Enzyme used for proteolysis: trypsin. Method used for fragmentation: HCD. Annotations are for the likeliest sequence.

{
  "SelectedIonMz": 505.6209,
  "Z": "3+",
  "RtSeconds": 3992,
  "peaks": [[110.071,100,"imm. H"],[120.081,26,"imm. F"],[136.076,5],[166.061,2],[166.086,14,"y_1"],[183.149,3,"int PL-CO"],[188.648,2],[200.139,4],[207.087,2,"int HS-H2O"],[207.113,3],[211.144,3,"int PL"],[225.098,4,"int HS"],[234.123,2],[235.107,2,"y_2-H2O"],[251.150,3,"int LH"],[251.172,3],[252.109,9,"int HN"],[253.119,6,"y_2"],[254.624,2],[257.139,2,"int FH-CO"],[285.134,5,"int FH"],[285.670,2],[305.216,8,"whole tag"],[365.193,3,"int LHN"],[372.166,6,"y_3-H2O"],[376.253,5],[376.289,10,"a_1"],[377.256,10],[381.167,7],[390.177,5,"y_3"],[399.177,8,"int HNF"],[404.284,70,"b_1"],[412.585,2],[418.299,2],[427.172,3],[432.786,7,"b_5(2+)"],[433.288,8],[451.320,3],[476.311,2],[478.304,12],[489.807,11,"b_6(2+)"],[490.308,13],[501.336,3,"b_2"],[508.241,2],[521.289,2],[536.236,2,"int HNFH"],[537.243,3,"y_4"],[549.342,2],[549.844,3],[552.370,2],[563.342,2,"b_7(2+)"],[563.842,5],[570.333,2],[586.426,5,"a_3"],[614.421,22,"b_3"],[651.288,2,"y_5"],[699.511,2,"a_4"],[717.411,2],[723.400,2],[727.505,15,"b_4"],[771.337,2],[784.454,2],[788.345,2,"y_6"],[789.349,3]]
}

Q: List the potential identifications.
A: [TMTpro]-VPLLHNFHSF - 0.99

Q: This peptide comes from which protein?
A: Squalene synthase (FDFT1, P37268), residues 94 to 103.